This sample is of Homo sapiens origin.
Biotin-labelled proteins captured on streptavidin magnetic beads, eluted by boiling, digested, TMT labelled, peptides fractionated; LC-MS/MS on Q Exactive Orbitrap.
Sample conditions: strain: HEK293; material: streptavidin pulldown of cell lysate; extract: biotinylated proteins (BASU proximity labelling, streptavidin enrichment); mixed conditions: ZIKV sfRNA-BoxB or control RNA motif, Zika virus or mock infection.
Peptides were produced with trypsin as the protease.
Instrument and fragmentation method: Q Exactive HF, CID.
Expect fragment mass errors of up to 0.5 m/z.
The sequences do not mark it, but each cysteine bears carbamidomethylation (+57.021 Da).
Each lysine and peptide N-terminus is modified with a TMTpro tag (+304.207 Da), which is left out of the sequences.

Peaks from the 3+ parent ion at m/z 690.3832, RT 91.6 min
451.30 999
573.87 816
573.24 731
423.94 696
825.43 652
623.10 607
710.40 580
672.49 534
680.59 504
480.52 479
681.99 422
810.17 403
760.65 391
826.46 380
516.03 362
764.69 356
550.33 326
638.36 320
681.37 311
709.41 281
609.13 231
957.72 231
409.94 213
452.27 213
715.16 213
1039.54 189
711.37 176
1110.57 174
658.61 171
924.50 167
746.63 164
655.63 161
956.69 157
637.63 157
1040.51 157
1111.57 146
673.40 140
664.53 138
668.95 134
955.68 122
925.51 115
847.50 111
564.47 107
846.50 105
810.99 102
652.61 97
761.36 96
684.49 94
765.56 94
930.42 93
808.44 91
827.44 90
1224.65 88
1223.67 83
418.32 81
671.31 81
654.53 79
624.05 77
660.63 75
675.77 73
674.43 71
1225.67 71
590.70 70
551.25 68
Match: IYAGHLADVDCVK
Match probability: 99%
PTMs: only the fixed ones; Calculated monoisotopic mass: 2068.1272 Da; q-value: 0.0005; Species: Homo sapiens; Neutral mass: 2068.128 Da; Order taken from the database: Y2-H5
Identified fragments:
418.32: b1
423.94: b5 2+
451.30: y1
452.27: y1 iso1
480.52: b6 2+
516.03: b7 2+
550.33: y2
551.25: y2 iso1
564.47: b8-H2O 2+
573.24: b8 2+
623.10: b9 2+
671.31: b10-H2O 2+
680.59: b10 2+
684.49: precursor-H2O 3+
709.41: b4 or y10 2+
710.40: y3
711.37: y3 iso1
760.65: b11 2+
808.44: y4-NH3
810.17: b12 2+
825.43: y4
846.50: b5
924.50: y5
925.51: y5 iso1
1039.54: y6
1040.51: y6 iso1
1110.57: y7
1111.57: y7 iso1
1223.67: y8